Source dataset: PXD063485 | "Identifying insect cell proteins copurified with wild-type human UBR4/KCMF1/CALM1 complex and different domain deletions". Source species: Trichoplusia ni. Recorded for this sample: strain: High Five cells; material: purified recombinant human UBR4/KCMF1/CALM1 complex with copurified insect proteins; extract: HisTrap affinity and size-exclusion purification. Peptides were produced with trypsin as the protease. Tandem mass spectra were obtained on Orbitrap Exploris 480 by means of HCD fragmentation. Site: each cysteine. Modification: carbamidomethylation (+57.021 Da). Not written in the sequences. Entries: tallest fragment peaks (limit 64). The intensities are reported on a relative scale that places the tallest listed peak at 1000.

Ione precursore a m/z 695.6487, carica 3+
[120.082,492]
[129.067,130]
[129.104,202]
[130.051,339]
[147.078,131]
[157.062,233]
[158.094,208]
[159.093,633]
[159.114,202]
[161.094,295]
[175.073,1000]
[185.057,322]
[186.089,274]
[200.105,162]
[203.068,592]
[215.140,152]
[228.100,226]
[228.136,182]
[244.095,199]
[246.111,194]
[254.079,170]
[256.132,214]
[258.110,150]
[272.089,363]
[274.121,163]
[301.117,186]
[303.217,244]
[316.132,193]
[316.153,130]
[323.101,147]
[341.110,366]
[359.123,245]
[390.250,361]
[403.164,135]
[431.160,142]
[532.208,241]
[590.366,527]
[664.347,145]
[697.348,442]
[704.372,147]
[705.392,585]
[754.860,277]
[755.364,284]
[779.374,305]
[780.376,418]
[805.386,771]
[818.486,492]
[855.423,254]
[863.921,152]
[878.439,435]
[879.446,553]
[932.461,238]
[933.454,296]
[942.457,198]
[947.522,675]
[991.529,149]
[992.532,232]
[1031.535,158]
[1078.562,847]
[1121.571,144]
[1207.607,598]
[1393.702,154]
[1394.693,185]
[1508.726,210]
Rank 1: DSSSVTDWEMELDTVSRK (90%)
PTMs: none
Precursor error: -6.0 ppm
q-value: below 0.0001
Source protein: BRCA2-interacting transcriptional repressor EMSY (LOC113493186, A0A7E5VEX5)
Residues the ladder does not order: D1-S2, S3-V5, T14-V15, R17-K18
Labelled peaks: 129.104 (y1-H2O); 159.093 (imm. W); 175.073 (a2); 185.057 (b2-H2O); 203.068 (b2); 272.089 (b3-H2O); 303.217 (y2); 316.132 (internal WE); 316.153 (internal VTD); 359.123 (b4-H2O); 390.250 (y3); 403.164 (internal TDW); 431.160 (internal DWE); 532.208 (internal TDWE); 590.366 (y5); 697.348 (y11^2); 705.392 (y6); 754.860 (y12^2); 755.364 (y12^2 M+1); 805.386 (y13^2); 818.486 (y7); 947.522 (y8); 1078.562 (y9); 1207.607 (y10); 1393.702 (y11); 1508.726 (y12)